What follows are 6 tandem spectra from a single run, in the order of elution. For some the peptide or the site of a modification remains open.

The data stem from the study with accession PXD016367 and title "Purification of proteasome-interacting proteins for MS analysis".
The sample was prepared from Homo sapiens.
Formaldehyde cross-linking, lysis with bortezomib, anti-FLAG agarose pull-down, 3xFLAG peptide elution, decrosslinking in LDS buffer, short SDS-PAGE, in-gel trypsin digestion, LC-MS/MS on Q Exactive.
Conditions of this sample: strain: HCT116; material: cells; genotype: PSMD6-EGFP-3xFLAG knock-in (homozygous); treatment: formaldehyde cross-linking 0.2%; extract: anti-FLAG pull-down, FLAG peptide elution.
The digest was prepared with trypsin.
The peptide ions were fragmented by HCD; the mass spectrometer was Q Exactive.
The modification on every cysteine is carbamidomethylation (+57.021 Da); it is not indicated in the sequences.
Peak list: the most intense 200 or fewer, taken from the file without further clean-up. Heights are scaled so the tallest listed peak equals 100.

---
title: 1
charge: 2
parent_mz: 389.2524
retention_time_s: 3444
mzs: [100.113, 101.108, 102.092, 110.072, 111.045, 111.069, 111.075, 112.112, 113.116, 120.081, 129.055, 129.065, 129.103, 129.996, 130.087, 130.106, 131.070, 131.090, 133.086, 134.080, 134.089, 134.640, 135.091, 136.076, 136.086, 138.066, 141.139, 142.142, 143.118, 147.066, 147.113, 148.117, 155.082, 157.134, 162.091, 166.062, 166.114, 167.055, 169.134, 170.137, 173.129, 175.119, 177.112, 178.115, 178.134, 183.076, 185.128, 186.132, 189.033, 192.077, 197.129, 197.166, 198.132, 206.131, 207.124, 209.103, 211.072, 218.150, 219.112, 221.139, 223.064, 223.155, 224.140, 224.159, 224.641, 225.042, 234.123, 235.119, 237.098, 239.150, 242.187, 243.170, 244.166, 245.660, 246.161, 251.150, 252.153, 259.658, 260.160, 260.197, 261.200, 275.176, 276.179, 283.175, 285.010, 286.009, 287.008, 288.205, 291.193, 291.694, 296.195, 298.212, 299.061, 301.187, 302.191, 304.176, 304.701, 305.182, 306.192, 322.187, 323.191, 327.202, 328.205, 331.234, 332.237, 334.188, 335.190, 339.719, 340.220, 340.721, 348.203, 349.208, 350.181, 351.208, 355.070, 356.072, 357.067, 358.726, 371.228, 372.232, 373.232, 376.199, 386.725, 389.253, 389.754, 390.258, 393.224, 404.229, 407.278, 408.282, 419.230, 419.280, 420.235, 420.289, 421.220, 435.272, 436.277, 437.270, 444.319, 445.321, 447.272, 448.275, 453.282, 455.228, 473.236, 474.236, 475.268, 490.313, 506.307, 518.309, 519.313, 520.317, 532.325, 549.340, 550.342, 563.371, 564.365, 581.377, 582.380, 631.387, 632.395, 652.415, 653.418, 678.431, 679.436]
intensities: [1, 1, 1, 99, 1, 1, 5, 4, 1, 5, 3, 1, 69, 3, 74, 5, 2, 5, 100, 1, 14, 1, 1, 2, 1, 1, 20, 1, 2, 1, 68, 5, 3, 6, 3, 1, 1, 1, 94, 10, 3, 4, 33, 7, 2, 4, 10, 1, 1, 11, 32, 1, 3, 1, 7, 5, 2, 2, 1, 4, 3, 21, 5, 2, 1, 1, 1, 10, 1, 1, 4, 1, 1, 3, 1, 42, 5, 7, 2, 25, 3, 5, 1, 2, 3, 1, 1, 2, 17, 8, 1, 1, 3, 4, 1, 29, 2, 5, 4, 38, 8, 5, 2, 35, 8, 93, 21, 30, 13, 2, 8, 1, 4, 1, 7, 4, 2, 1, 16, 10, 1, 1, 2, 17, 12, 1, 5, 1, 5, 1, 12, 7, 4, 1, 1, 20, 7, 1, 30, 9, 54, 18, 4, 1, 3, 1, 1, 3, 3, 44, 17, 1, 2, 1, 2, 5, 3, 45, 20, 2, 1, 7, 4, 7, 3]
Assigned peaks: immonium K at 101.108 | immonium H at 110.072 | immonium H isotope at 111.075 | y1-H2O at 129.103 | y1-NH3 at 130.087 | y1-H2O isotope at 130.106 | y1-NH3 isotope at 131.090 | y1 at 147.113 | y1 isotope at 148.117 | internal-LA-CO at 157.134 | a2 at 169.134 | a2 isotope at 170.137 | internal-LA at 185.128 | internal-LA isotope at 186.132 | b2 at 197.129 | b2 isotope at 198.132 | internal-AH at 209.103 | internal-HL-CO at 223.155 | b4 2+ at 224.140 | internal-HL-CO isotope at 224.159 | b4 2+ isotope at 224.641 | y2-H2O at 242.187 | y2-NH3 at 243.170 | internal-HL at 251.150 | internal-HL isotope at 252.153 | b5 2+ at 259.658 | b5 2+ isotope at 260.160 | y2 at 260.197 | y2 isotope at 261.200 | y5 2+ at 291.193 | y5 2+ isotope at 291.694 | internal-LAL at 298.212 | a3 at 306.192 | internal-AHL at 322.187 | internal-AHL isotope at 323.191 | y3 at 331.234 | y3 isotope at 332.237 | b3 at 334.188 | b3 isotope at 335.190 | parent 2+ at 389.253 | parent 2+ isotope at 389.754 | parent 2+ 2nd isotope at 390.258 | internal-AHLA at 393.224 | internal-HLAL at 435.272 | internal-HLAL isotope at 436.277 | y4 at 444.319 | y4 isotope at 445.321 | b4 at 447.272 | b4 isotope at 448.275 | a5 at 490.313 | b5 at 518.309 | b5 isotope at 519.313 | b5 2nd isotope at 520.317 | y5 at 581.377 | y5 isotope at 582.380 | b6 at 631.387 | b6 isotope at 632.395 | y6 at 652.415 | y6 isotope at 653.418
Likeliest peptide: (+26)-VAHLALK, probability 80%
Observed mass: 776.490 Da

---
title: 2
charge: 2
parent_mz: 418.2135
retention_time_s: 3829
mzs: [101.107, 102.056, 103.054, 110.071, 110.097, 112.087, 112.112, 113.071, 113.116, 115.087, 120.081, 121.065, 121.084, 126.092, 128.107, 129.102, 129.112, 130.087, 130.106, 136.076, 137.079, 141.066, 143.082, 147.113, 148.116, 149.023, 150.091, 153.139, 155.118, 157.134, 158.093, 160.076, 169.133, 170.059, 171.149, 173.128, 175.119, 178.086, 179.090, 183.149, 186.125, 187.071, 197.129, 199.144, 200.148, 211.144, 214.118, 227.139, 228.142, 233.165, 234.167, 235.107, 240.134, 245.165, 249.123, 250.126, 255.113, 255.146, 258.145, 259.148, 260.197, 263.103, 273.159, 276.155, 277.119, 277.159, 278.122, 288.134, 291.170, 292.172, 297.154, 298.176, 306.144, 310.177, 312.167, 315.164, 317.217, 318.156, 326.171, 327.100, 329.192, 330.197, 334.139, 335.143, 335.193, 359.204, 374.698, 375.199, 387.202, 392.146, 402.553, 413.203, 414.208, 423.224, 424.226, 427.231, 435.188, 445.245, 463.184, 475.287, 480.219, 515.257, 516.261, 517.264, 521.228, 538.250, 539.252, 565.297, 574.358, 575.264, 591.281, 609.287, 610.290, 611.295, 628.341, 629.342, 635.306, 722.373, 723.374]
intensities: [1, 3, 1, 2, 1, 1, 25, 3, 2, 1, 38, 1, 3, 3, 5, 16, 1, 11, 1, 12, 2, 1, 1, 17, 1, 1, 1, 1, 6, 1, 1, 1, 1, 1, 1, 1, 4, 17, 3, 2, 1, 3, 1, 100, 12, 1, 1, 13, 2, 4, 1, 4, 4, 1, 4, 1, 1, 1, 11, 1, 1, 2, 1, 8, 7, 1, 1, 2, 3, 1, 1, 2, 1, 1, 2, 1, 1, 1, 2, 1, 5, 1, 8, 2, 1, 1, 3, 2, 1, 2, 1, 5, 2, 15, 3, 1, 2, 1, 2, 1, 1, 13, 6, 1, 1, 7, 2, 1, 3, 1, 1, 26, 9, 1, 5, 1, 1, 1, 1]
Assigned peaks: immonium K at 101.107 | immonium E at 102.056 | immonium F at 120.081 | immonium F isotope at 121.084 | y1-H2O at 129.102 | y1-NH3 at 130.087 | y1-H2O isotope at 130.106 | y1 at 147.113 | y1 isotope at 148.116 | internal-AD at 187.071 | a2 at 199.144 | a2 isotope at 200.148 | b2 at 227.139 | b2 isotope at 228.142 | internal-DF-CO at 235.107 | internal-FE-CO at 249.123 | internal-FE-CO isotope at 250.126 | y2-H2O at 258.145 | y2-H2O isotope at 259.148 | internal-DF at 263.103 | y2 at 276.155 | internal-FE at 277.119 | y2 isotope at 277.159 | internal-FE isotope at 278.122 | b3 at 298.176 | internal-ADF at 334.139 | internal-ADF isotope at 335.143 | internal-DFE at 392.146 | b4 at 413.203 | b4 isotope at 414.208 | y3 at 423.224 | y3 isotope at 424.226 | internal-ADFE at 463.184 | y4-NH3 at 521.228 | y4 at 538.250 | y4 isotope at 539.252 | y5-H2O at 591.281 | y5 at 609.287 | y5 isotope at 610.290 | y5 2nd isotope at 611.295 | y6 at 722.373 | y6 isotope at 723.374
Likeliest peptide: (+26)-SLADFEK, probability 80%
Observed mass: 834.412 Da

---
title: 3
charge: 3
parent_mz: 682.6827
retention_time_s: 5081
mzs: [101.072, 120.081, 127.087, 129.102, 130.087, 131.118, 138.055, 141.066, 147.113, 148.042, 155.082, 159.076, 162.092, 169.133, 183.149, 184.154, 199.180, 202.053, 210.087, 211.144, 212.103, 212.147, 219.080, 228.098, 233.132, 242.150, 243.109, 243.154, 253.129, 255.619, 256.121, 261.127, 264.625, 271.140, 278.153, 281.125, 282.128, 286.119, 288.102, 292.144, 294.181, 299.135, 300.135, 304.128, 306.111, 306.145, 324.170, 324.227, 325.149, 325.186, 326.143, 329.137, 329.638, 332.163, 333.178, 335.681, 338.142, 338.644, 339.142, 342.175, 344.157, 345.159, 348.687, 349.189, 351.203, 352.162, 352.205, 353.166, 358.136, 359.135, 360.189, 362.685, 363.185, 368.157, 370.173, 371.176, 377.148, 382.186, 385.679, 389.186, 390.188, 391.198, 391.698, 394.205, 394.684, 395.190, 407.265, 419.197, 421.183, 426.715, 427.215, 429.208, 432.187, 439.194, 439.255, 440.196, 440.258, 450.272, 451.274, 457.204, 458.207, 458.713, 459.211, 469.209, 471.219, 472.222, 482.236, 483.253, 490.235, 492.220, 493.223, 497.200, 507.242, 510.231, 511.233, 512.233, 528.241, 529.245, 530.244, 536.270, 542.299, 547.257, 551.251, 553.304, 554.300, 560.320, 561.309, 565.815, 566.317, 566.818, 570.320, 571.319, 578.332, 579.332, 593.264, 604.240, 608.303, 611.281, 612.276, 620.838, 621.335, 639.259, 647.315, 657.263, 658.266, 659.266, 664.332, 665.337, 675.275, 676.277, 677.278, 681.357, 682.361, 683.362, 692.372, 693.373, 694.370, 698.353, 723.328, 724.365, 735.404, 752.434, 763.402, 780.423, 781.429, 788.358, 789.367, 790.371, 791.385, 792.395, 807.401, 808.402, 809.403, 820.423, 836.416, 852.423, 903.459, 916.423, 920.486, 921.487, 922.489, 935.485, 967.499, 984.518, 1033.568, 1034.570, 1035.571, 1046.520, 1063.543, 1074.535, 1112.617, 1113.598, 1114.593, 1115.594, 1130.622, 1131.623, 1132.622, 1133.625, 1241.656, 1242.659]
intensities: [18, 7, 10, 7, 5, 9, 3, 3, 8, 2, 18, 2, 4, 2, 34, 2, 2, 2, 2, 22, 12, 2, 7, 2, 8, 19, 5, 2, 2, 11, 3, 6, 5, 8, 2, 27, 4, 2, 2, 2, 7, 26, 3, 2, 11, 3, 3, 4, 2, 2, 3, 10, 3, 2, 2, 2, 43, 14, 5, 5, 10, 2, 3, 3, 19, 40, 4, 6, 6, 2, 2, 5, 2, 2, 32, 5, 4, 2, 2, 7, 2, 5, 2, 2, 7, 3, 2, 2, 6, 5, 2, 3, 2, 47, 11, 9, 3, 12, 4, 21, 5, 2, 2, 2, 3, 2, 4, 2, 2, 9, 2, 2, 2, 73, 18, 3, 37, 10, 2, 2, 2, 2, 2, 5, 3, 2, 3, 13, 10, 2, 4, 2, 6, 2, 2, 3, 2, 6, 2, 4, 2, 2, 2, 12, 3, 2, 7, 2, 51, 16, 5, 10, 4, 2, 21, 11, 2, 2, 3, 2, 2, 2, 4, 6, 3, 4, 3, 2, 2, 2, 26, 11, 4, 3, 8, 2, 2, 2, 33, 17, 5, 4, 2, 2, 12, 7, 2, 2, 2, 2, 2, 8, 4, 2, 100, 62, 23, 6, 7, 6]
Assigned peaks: immonium Q at 101.072 | immonium F at 120.081 | a2 at 127.087 | y1-H2O at 129.102 | y1-NH3 at 130.087 | internal-SA-H2O at 141.066 | y1 at 147.113 | b2 at 155.082 | internal-SA at 159.076 | internal-PL-CO at 183.149 | internal-PL-CO isotope at 184.154 | internal-PL at 211.144 | b3 at 212.103 | internal-PL isotope at 212.147 | internal-AM(ox) at 219.080 | internal-M(ox)L-CO at 233.132 | internal-LQ at 242.150 | internal-NQ at 243.109 | internal-LQ isotope at 243.154 | internal-M(ox)L at 261.127 | a4 at 271.140 | b4-H2O at 281.125 | b4-H2O isotope at 282.128 | internal-SAM(ox)-H2O at 288.102 | y2 at 294.181 | b4 at 299.135 | b4 isotope at 300.135 | internal-SAM(ox) at 306.111 | internal-PLL at 324.227 | internal-AM(ox)L at 332.163 | a5 at 342.175 | y3 at 351.203 | b5-H2O at 352.162 | y3 isotope at 352.205 | b5-H2O isotope at 353.166 | internal-DNQ at 358.136 | b5 at 370.173 | b5 isotope at 371.176 | internal-ASAM(ox) at 377.148 | internal-M(ox)LQ at 389.186 | internal-M(ox)LQ isotope at 390.188 | internal-SAM(ox)L at 419.197 | a6 at 429.208 | b6-H2O at 439.194 | internal-PLLD at 439.255 | b6-H2O isotope at 440.196 | internal-PLLD isotope at 440.258 | y4 at 450.272 | y4 isotope at 451.274 | b6 at 457.204 | b6 isotope at 458.207 | b6 2nd isotope at 459.211 | internal-LDNQ at 471.219 | internal-LDNQ isotope at 472.222 | b7-H2O at 510.231 | b7-H2O isotope at 511.233 | b7-H2O 2nd isotope at 512.233 | b7 at 528.241 | b7 isotope at 529.245 | b7 2nd isotope at 530.244 | y5-NH3 at 561.309 | y10 2+ at 565.815 | y10 2+ isotope at 566.317 | y10 2+ 2nd isotope at 566.818 | y5 at 578.332 | y5 isotope at 579.332 | b8-CH4SO at 611.281 | y11-H2O 2+ at 620.838 | y11-H2O 2+ isotope at 621.335 | b8-H2O at 657.263 | b8-H2O isotope at 658.266 | b8-H2O 2nd isotope at 659.266 | b8 at 675.275 | b8 isotope at 676.277 | b8 2nd isotope at 677.278 | internal-PLLDNQ at 681.357 | internal-PLLDNQ isotope at 682.361 | internal-PLLDNQ 2nd isotope at 683.362 | y6 at 692.372 | y6 isotope at 693.373 | y6 2nd isotope at 694.370 | b9-CH4SO at 724.365 | b9 at 788.358 | b9 isotope at 789.367 | b9 2nd isotope at 790.371 | y7 at 807.401 | y7 isotope at 808.402 | y7 2nd isotope at 809.403 | b10-CH4SO at 852.423 | y8-NH3 at 903.459 | b10 at 916.423 | y8 at 920.486 | y8 isotope at 921.487 | y8 2nd isotope at 922.489 | y9 at 1033.568 | y9 isotope at 1034.570 | y9 2nd isotope at 1035.571 | y10-H2O at 1112.617 | y10-NH3 at 1113.598 | y10-NH3 isotope at 1114.593 | y10-NH3 2nd isotope at 1115.594 | y10 at 1130.622 | y10 isotope at 1131.623 | y10 2nd isotope at 1132.622 | y10 3rd isotope at 1133.625 | y11-NH3 at 1241.656 | y11-NH3 isotope at 1242.659
Likeliest peptide: (+26)-AGGSASAM(ox)LQPLLDNQVGFK, probability 90%
Calculated monoisotopic mass: 2045.0252 Da; Matched intensity: 78%; From protein: Proteasome subunit beta type-1 (PSMB1, P20618); Species: Homo sapiens; Observed mass: 2045.026 Da

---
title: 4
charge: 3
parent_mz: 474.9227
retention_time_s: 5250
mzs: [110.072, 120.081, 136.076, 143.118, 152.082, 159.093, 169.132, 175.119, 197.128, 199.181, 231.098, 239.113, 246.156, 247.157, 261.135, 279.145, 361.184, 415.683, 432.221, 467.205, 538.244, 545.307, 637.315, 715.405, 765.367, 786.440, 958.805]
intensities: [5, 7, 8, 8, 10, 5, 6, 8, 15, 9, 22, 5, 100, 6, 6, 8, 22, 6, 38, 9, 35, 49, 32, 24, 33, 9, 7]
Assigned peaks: immonium H at 110.072 | a1 at 152.082 | y1 at 175.119 | y2 at 246.156 | y2 isotope at 247.157 | b2-H2O at 261.135 | b2 at 279.145 | y3 at 361.184 | y4 at 432.221 | b4 at 467.205 | b5 at 538.244 | y5 at 545.307 | b6 at 637.315 | y7 at 715.405 | b8 at 765.367 | y8 at 786.440
Likeliest peptide: (ac)-HVGMAVAGLLADAR, probability 80%
Observed mass: 1421.746 Da

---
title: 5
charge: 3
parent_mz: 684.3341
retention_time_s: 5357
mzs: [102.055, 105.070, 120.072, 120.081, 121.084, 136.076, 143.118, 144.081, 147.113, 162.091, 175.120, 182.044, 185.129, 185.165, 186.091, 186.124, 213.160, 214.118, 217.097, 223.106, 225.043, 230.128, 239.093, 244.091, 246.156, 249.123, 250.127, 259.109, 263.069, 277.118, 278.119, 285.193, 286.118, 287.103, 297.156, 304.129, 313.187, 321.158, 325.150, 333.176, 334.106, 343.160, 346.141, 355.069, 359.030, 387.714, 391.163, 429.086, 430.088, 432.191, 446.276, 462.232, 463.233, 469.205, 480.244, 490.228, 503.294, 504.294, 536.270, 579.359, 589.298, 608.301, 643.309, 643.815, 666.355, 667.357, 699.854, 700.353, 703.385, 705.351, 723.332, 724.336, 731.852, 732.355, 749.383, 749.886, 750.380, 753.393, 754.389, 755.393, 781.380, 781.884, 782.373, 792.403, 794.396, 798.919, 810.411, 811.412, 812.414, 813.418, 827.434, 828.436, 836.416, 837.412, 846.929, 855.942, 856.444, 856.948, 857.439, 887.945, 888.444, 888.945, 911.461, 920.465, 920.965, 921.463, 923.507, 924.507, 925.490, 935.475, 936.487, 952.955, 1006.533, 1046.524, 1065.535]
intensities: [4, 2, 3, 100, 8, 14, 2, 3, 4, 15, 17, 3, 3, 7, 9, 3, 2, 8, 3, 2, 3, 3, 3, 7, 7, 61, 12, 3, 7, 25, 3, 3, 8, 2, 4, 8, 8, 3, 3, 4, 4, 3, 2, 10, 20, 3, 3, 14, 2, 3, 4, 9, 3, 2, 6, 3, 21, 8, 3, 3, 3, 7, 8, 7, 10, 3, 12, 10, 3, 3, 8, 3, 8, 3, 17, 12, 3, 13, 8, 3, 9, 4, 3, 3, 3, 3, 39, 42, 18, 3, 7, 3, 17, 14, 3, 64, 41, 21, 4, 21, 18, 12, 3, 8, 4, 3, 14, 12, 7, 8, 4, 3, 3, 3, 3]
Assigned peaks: immonium E at 102.055 | immonium F at 120.081 | immonium F isotope at 121.084 | immonium Y at 136.076 | y1 at 175.120 | internal-IA at 185.129 | internal-VI-CO at 185.165 | internal-VI at 213.160 | internal-GGV at 214.118 | internal-EGG at 244.091 | y2 at 246.156 | a2 at 249.123 | a2 isotope at 250.127 | b2-H2O at 259.109 | b2 at 277.118 | b2 isotope at 278.119 | internal-GGVV at 313.187 | internal-EGGV at 343.160 | b4 at 391.163 | y4 at 446.276 | a5 at 462.232 | a5 isotope at 463.233 | b5 at 490.228 | y5 at 503.294 | y5 isotope at 504.294 | b6 at 589.298 | y6 at 666.355 | y6 isotope at 667.357 | y14-CH4SO 2+ at 699.854 | y14-CH4SO 2+ isotope at 700.353 | y14-NH3 2+ at 723.332 | y14 2+ at 731.852 | y14 2+ isotope at 732.355 | y15-CH4SO 2+ at 749.383 | y15-CH4SO 2+ isotope at 749.886 | y7 at 753.393 | y7 isotope at 754.389 | y7 2nd isotope at 755.393 | y15 2+ at 781.380 | y15 2+ isotope at 781.884 | y8-H2O at 792.403 | y8 at 810.411 | y18-CH4SO 2+ at 855.942 | y18-CH4SO 2+ isotope at 856.444 | y18-CH4SO 2+ 2nd isotope at 856.948 | y18 2+ at 887.945 | y18 2+ isotope at 888.444 | y18 2+ 2nd isotope at 888.945 | y9 at 923.507 | y9 isotope at 924.507 | y10-CH4SO at 1006.533
Likeliest peptide: FEGGVVIAADM(ox)LGSYGSLAR + a sodium ion in place of a proton (+21.982 Da) (site open), probability 90%
From protein: Proteasome subunit beta type-4 (PSMB4, P28070); Species: Homo sapiens; Observed mass: 2049.980 Da

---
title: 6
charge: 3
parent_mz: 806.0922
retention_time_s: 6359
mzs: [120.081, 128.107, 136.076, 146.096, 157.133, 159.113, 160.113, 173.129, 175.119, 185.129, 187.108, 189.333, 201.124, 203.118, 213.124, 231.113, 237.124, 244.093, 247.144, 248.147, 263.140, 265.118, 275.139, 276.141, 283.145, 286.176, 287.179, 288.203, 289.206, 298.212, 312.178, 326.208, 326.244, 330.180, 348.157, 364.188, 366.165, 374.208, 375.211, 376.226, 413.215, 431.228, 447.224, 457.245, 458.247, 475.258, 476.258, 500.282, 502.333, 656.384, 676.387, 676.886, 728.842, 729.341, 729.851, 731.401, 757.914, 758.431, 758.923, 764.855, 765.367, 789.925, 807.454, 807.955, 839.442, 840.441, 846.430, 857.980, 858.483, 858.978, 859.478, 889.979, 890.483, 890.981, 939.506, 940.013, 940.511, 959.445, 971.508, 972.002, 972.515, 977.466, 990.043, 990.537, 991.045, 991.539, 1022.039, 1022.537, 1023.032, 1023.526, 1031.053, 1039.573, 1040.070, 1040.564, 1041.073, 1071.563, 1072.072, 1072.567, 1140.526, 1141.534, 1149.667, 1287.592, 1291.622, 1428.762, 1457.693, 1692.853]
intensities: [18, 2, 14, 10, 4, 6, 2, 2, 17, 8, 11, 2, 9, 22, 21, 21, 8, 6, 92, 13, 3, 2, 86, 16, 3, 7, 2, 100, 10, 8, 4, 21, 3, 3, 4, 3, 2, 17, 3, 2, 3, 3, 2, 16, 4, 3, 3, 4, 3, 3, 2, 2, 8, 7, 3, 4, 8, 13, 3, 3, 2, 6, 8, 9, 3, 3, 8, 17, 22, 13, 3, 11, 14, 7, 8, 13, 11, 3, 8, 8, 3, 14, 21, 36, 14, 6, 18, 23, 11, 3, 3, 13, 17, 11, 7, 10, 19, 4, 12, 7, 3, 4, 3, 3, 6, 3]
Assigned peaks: immonium F at 120.081 | immonium Y at 136.076 | internal-IA-CO at 157.133 | internal-VS-CO at 159.113 | internal-VT-CO at 173.129 | y1 at 175.119 | internal-IA at 185.129 | internal-VS at 187.108 | internal-VT at 201.124 | internal-TY-CO at 237.124 | a2 at 247.144 | a2 isotope at 248.147 | internal-VY at 263.140 | internal-TY at 265.118 | b2 at 275.139 | b2 isotope at 276.141 | y2 at 288.203 | y2 isotope at 289.206 | internal-IAL at 298.212 | internal-SM(ox)I at 348.157 | internal-VTY at 364.188 | internal-TYT at 366.165 | b3 at 374.208 | b3 isotope at 375.211 | internal-VSM(ox)I at 447.224 | b4-H2O at 457.245 | b4-H2O isotope at 458.247 | b4 at 475.258 | y4 at 500.282 | y5 at 656.384 | y13 2+ at 789.925 | y15-CH4SO 2+ at 857.980 | y15-CH4SO 2+ isotope at 858.483 | y15-CH4SO 2+ 2nd isotope at 858.978 | y15-CH4SO 2+ 3rd isotope at 859.478 | y15 2+ at 889.979 | y15 2+ isotope at 890.483 | y15 2+ 2nd isotope at 890.981 | y16-CH4SO 2+ at 939.506 | y16-CH4SO 2+ isotope at 940.013 | y16-CH4SO 2+ 2nd isotope at 940.511 | y16 2+ at 971.508 | y16 2+ isotope at 972.002 | y17 2+ at 1022.039 | y17 2+ isotope at 1022.537 | y17 2+ 2nd isotope at 1023.032 | y17 2+ 3rd isotope at 1023.526 | y18-CH4SO 2+ at 1039.573 | y18-CH4SO 2+ isotope at 1040.070 | y18-CH4SO 2+ 2nd isotope at 1040.564 | y18-CH4SO 2+ 3rd isotope at 1041.073 | y18 2+ at 1071.563 | y18 2+ isotope at 1072.072 | y18 2+ 2nd isotope at 1072.567
Likeliest peptide: (+26)-TFVTYTVYVSM(ox)IALERPDLR, probability 80%
Observed mass: 2415.255 Da